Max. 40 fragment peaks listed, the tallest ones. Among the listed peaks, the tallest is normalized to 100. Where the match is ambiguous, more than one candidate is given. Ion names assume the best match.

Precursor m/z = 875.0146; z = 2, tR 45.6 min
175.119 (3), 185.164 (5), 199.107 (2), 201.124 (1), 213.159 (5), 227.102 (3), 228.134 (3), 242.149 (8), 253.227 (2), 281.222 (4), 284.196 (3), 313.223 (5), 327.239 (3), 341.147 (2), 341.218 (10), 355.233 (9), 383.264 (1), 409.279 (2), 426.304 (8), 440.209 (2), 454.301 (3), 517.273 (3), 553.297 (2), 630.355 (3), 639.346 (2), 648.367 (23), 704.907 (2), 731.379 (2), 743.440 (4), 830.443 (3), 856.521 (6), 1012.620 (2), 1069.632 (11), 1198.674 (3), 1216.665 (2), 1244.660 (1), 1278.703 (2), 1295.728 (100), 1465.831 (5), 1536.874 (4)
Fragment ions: 1295.728 (y12), 648.367 (y12^2+), 1069.632 (y10), 341.218 (b4), 426.304 (a5), 242.149 (internal AGL), 856.521 (y7), 185.164 (a2), 213.159 (b2), 313.223 (a4), 1465.831 (y14), 1536.874 (y15), 743.440 (y6), 517.273 (y4), 630.355 (y5), 227.102 (internal PE), 454.301 (b5), 284.196 (b3), 1198.674 (y11), 175.119 (y1), 228.134 (internal VAG), 1012.620 (y9), 704.907 (y13^2+), 1278.703 (y12-17), 440.209 (internal PEGGV), 341.147 (internal PEGG), 199.107 (internal PE-28), 553.297 (internal PEGGVL), 383.264 (internal GVLL)
Suggested sequence: LVAGLPEGGVLLLENVR
Estimated probability: 99%
Mods: none | Chemical formula: C79H137N21O23 | Monoisotopic mass: 1748.0196 Da | Error: -2.8 ppm | Explained intensity: 88% | Observed mass: 1748.015 Da

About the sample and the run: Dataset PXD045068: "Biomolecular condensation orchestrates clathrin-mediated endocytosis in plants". The biological source of the sample is Arabidopsis thaliana. Digestion protease: trypsin. The instrument used was Q Exactive.